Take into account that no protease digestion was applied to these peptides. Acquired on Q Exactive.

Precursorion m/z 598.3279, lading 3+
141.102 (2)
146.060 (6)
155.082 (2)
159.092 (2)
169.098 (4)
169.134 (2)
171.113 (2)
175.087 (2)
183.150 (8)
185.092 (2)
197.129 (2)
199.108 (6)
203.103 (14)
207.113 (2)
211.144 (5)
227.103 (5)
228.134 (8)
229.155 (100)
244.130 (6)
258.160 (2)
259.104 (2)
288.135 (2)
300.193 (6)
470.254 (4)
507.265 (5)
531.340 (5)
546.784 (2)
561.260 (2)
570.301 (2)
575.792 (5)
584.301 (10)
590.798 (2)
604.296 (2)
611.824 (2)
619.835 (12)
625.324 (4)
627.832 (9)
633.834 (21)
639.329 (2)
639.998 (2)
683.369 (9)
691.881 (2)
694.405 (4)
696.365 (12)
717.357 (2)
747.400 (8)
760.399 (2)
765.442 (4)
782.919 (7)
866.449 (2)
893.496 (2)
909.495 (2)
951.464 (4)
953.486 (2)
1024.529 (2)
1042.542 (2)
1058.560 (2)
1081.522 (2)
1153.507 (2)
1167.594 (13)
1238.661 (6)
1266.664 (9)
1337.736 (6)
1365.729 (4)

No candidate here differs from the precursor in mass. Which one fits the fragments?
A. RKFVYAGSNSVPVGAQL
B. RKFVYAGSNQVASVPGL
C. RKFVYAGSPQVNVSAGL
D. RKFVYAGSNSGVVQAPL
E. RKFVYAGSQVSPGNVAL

It is D, RKFVYAGSNSGVVQAPL.

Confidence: 99%
Assignments: 229.155 y2, 300.193 y3, 531.340 b4, 694.405 b5, 765.442 b6, 909.495 b8, 1167.594 b11, 584.301 b11^2, 1266.664 b12, 633.834 b12^2, 1365.729 b13, 683.369 b13^2, 747.400 b14^2, 782.919 b15^2, 211.144 y2-18, 546.784 b10-18^2, 575.792 b11-17^2, 625.324 b12-17^2, 1238.661 a12, 1337.736 a13, 141.102 AP-28 internal, 169.098 AP internal, 228.134 VQ internal, 244.130 SGV internal, 259.104 GSN internal